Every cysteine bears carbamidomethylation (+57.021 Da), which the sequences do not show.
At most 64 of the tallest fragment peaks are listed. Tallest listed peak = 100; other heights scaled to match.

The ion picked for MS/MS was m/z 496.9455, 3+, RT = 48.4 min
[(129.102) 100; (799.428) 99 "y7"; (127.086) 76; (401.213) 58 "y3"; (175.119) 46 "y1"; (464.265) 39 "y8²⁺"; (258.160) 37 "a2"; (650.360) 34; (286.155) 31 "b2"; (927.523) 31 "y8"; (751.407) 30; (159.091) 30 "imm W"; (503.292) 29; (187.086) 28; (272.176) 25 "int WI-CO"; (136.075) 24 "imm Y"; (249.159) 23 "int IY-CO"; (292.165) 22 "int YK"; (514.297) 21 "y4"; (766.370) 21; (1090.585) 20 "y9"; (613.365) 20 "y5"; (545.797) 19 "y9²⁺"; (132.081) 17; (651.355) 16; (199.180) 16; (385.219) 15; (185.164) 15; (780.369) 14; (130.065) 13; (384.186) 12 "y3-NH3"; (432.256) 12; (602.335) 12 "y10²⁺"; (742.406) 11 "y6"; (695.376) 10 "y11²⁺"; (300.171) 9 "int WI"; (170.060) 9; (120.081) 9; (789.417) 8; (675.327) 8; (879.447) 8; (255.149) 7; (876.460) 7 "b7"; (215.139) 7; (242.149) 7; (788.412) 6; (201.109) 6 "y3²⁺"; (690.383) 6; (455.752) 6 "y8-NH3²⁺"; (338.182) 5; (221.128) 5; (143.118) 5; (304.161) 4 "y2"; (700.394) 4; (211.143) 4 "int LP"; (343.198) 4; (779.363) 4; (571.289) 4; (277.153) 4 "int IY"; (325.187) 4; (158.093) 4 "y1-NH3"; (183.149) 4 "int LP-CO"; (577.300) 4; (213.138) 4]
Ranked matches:
1. VWIYKGEVLPER (99%)
Elemental formula: C71H109N17O18; Precursor mass error: +0.7 ppm; Intensity explained: 53%; Backbone bonds with an ion: 11 of 11; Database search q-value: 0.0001; Source protein: Small ribosomal subunit protein uS3 (rpsC, Q2RFQ3); Residues: 199-210; Measured neutral mass: 1487.815 Da

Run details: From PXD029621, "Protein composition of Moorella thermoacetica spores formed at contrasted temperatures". Sample from Moorella thermoacetica ATCC 39073. Sample details: strain: ATCC 39073; material: spores; treatment: sporulation at 55 °C; medium: meat liver agar; extract: total spore protein extract. The enzyme used for digestion was trypsin. MS2 spectra: HCD, acquired on Exactive Plus.